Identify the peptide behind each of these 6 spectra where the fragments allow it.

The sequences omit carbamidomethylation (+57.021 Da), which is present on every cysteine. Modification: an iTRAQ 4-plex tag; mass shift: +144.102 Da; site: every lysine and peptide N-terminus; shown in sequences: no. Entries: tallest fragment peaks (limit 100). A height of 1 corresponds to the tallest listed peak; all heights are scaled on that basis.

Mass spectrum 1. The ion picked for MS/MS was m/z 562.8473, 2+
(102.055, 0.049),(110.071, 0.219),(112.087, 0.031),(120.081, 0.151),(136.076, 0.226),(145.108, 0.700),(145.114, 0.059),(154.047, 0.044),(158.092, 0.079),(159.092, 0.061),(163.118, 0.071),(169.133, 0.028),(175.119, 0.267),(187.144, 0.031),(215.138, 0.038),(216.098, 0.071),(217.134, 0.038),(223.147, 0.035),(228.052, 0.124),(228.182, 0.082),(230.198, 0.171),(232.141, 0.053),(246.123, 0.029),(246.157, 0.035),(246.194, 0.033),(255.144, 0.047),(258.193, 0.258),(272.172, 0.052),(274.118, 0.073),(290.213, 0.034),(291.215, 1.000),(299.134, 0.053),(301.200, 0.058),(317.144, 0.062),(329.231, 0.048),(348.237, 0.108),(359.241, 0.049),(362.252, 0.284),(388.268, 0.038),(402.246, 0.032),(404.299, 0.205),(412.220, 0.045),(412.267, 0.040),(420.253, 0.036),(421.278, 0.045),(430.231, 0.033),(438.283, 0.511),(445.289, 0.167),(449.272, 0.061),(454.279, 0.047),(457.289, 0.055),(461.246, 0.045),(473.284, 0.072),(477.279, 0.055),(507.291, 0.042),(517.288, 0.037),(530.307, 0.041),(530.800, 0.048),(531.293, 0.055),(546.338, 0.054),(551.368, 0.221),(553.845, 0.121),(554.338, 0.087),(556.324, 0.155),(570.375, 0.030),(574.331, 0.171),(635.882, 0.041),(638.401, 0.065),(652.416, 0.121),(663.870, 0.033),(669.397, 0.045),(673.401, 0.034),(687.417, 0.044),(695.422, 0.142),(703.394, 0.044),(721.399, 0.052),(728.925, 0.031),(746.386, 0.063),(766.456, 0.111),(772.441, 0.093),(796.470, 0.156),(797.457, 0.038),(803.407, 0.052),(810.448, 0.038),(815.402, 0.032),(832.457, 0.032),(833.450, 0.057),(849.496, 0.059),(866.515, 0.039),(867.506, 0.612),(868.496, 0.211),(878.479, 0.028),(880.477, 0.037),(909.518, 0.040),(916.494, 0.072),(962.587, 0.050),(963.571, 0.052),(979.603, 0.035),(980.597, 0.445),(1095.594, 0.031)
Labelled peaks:
120.081: imm. F
145.108: intact tag
230.198: a1
258.193: b1
291.215: y1
317.144: int(ATGS)
329.231: b2
404.299: y2
412.267: b3-H2O
546.338: a5
551.368: y3
553.845: precursor-H2O^2
554.338: precursor-NH3^2
556.324: b5-H2O
574.331: b5
638.401: y4
695.422: y5
703.394: b6-H2O
721.399: b6
796.470: y6
849.496: y7-H2O
867.506: y7
Top candidate: IATGSFLK 75%; or ITNTIFK 20%
Another sequence also explains some of the peaks.

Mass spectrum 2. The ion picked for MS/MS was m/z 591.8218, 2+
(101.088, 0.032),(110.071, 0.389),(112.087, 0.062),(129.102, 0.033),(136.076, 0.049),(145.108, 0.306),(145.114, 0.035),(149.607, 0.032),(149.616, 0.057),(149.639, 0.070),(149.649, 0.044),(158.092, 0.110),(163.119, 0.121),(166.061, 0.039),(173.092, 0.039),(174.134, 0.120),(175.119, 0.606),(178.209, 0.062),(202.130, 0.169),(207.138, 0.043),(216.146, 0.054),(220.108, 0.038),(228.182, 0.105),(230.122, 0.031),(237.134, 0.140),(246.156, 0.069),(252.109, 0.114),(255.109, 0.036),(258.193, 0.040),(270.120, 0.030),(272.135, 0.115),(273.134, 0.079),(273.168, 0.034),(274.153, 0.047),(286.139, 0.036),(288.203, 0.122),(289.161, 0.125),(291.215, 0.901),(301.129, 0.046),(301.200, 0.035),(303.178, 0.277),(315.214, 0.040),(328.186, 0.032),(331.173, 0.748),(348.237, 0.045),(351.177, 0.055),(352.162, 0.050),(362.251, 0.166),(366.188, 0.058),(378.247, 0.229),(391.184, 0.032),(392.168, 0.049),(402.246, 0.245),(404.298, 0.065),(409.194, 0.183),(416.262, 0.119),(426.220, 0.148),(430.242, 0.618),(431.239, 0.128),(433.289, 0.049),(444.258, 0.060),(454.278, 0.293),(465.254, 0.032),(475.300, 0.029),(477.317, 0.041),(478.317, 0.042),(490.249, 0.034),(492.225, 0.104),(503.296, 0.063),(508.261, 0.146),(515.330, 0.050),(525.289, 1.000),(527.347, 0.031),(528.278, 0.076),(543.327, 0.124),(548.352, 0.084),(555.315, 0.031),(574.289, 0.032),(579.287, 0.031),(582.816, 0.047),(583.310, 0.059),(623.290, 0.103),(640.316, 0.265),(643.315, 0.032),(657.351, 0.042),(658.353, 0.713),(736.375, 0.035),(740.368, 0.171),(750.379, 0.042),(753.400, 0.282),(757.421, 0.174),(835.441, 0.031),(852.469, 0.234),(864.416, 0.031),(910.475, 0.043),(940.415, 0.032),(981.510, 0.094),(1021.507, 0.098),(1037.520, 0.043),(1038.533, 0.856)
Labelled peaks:
110.071: imm. H
112.087: imm. R-NH3
145.108: intact tag
158.092: y1-NH3
174.134: a1
175.119: y1
202.130: b1
237.134: int(VH)
252.109: int(HN)
272.135: y2-NH3
289.161: y2
303.178: a2
328.186: int(VID)
331.173: b2
351.177: int(VHN)
352.162: int(DVH)
402.246: a3
409.194: y3-NH3
426.220: y3
430.242: b3
508.261: y4-NH3
515.330: a4
525.289: y4
543.327: b4
582.816: precursor-H2O^2
583.310: precursor-NH3^2
623.290: y5-NH3
640.316: y5
658.353: b5
736.375: y6-NH3
753.400: y6
757.421: b6
835.441: y7-NH3
852.469: y7
981.510: y8
Top candidate: GEVIDVHNR 99%

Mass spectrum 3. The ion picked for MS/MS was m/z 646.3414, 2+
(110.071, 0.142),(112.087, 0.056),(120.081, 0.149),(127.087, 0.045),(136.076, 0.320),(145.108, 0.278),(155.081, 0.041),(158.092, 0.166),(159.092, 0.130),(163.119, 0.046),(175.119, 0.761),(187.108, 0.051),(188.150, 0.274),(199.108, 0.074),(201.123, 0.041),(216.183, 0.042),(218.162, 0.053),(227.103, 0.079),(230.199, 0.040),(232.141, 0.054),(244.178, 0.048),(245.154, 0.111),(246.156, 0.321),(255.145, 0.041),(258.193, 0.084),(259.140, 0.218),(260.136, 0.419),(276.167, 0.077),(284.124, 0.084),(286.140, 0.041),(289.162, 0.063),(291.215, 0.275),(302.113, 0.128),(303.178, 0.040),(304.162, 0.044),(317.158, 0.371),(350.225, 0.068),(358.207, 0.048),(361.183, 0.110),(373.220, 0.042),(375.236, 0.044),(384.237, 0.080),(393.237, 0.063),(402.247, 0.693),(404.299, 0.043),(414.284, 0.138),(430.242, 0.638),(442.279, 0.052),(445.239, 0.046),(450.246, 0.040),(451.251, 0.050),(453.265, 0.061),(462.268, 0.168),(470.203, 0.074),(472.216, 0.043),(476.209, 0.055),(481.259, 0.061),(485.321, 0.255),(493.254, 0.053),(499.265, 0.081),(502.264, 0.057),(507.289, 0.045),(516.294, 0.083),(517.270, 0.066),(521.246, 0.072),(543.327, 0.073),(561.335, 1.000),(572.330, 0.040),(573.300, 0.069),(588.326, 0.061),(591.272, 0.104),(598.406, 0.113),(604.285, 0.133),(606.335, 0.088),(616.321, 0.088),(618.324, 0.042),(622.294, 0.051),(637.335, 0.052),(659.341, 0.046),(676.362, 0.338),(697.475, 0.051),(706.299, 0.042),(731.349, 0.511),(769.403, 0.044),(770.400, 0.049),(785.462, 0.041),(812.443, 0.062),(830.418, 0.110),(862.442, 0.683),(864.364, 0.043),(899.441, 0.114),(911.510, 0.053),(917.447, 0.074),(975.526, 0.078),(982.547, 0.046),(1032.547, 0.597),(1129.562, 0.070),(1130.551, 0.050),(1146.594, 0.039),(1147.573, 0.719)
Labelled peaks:
112.087: imm. R-NH3
145.108: intact tag
158.092: y1-NH3
159.092: imm. W
175.119: y1
187.108: int(VS)
201.123: int(VT)
232.141: a1
259.140: y2-NH3
260.136: b1
276.167: y2
289.162: a2
302.113: int(WD)
317.158: b2
358.207: y3-NH3
375.236: y3
402.247: a3
430.242: b3
445.239: y4-NH3
462.268: y4
472.216: int(GIWD)
543.327: y5-H2O
561.335: y5
588.326: a4
616.321: b4
637.335: precursor-H2O^2
659.341: y6-NH3
676.362: y6
731.349: b5
830.418: b6
862.442: y7
899.441: b7-H2O
917.447: b7
975.526: y8
1032.547: y9
Top candidate: DGIWDVSVTR 99%

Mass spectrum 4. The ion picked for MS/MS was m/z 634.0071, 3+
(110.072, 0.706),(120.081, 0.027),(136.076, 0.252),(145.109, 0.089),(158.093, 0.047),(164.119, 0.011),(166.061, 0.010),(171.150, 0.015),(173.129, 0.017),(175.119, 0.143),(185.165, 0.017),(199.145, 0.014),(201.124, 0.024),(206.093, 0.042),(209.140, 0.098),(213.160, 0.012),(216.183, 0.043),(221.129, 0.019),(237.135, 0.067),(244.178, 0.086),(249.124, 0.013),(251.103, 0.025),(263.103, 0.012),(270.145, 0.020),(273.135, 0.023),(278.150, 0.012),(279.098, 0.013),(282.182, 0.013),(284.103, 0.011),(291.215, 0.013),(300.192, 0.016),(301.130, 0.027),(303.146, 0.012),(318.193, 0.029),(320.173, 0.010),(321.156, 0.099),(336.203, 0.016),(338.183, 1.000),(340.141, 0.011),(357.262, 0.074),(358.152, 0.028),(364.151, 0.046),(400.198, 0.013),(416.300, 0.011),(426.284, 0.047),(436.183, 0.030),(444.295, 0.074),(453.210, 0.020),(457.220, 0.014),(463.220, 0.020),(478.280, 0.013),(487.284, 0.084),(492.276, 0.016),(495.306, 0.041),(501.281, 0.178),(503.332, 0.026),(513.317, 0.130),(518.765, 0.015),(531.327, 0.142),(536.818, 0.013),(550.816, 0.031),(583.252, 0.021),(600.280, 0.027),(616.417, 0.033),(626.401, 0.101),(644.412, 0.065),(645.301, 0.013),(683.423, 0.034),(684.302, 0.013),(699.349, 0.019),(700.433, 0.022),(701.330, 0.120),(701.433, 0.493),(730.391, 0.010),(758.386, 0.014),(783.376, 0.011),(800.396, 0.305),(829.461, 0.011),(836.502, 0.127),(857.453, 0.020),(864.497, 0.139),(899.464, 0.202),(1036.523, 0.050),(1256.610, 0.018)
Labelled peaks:
110.072: imm. H
120.081: imm. F
136.076: imm. Y
145.109: intact tag
158.093: y1-NH3
171.150: int(VV-CO)
173.129: int(LS-CO)
175.119: y1
199.145: int(VV)
201.124: int(LS)
209.140: int(HV-CO)
216.183: a1
221.129: int(TF-CO)
237.135: int(HV)
244.178: b1
249.124: int(TF)
251.103: int(DY-CO)
263.103: int(FD)
273.135: int(YH-CO)
279.098: int(DY)
282.182: int(VVT-H2O)
300.192: int(VVT)
301.130: int(YH)
320.173: y2-H2O
321.156: y2-NH3
336.203: int(HVV)
338.183: y2
357.262: b2
358.152: int(GYH)
364.151: int(TFD)
400.198: int(YHV)
416.300: a3
426.284: b3-H2O
436.183: y3-NH3
444.295: b3
453.210: y3
457.220: int(GYHV)
463.220: int(VTFD)
492.276: b8-H2O^2
501.281: b8^2
503.332: a4
513.317: b4-H2O
518.765: y8^2
531.327: b4
550.816: b9^2
583.252: y4-NH3
600.280: y4
616.417: a5
626.401: b5-H2O
644.412: b5
683.423: b6-H2O
684.302: y5-NH3
701.330: y5
701.433: b6
783.376: y6-NH3
800.396: y6
836.502: a7
864.497: b7
899.464: y7
1036.523: y8
1256.610: y10
Top candidate: VLSSLGYHVVTFDYR 99%

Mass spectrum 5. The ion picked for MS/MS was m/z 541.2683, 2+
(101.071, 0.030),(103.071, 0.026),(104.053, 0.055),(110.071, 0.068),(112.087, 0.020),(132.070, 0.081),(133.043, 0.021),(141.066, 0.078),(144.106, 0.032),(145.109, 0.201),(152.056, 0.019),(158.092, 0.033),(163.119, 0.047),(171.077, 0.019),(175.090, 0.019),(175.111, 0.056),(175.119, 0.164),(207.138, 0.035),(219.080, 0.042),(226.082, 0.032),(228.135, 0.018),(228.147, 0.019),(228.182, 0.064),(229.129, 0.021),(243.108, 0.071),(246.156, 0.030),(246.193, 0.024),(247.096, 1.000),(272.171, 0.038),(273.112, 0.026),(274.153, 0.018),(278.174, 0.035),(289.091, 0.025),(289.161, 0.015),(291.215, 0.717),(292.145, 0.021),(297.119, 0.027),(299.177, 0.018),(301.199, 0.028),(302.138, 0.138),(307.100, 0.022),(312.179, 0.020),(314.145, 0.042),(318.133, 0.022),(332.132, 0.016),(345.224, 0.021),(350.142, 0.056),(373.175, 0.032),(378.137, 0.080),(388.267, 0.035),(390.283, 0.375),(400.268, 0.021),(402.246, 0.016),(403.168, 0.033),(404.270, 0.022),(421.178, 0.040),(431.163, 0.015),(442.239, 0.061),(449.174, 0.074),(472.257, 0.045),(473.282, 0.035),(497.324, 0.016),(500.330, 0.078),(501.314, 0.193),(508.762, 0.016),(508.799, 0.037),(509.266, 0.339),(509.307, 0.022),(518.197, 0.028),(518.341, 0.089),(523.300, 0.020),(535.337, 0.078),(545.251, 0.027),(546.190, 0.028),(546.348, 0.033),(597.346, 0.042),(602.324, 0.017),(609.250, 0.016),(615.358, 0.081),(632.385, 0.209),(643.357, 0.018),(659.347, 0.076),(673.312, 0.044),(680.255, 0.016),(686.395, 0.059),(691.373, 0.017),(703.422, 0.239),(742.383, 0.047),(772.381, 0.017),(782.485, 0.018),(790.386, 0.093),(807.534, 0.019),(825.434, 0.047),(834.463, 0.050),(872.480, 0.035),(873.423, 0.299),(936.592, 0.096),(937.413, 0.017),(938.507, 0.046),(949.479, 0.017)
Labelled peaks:
101.071: imm. Q
104.053: imm. M
112.087: imm. R-NH3
145.109: intact tag
158.092: y1-NH3
175.119: y1
228.147: y2-H2O
229.129: y2-NH3
246.156: y2
292.145: b1
345.224: y3
473.282: y4
509.266: precursor-CH4SO^2
545.251: b4-CH4SO
602.324: y5
609.250: b4
659.347: y6
673.312: b5-CH4SO
772.381: y7-H2O
790.386: y7
Top candidate: M[+15.9949]MGEQVAR 90%

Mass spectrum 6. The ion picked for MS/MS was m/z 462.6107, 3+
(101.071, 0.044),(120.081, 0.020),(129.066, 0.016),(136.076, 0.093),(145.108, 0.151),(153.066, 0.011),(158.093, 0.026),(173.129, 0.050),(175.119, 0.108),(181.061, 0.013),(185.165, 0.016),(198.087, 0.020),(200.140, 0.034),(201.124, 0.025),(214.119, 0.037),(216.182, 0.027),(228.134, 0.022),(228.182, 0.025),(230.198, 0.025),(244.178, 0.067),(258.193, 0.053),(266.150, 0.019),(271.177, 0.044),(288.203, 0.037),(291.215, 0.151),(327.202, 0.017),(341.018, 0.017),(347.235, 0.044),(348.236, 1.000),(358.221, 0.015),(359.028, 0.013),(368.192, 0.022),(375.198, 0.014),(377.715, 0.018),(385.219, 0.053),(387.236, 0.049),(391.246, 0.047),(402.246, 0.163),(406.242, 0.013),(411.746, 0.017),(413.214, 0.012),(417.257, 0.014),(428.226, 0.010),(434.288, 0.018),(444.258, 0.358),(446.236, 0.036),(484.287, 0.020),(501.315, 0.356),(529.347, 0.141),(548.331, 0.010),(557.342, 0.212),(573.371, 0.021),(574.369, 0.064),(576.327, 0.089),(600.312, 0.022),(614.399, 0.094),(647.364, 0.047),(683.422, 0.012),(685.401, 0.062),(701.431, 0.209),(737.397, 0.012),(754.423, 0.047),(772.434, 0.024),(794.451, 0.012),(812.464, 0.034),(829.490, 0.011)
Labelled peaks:
101.071: imm. Q
145.108: intact tag
158.093: y1-NH3
173.129: int(SL-CO)
175.119: y1
200.140: int(NL-CO)
201.124: int(SL)
214.119: int(VN)
228.134: int(NL)
230.198: a1
258.193: b1
271.177: y2-NH3
288.203: y2
327.202: int(LVN)
385.219: y3-NH3
387.236: b2
402.246: y3
406.242: y7-H2O^2
444.258: b3
484.287: y4-NH3
501.315: y4
529.347: a4
557.342: b4
614.399: y5
683.422: y6-H2O
685.401: b5
701.431: y6
754.423: b6-H2O
772.434: b6
812.464: y7-NH3
829.490: y7
Top candidate: IEGLQSLVNLR 99%

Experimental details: The sample was sourced from Mus musculus. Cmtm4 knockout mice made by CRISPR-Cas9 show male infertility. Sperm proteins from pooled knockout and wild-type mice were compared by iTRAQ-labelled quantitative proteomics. Sample details: material: sperm; itraq mix: Cmtm4 knockout and wild type. Proteins were subjected to digestion with trypsin. The instrument was Q Exactive.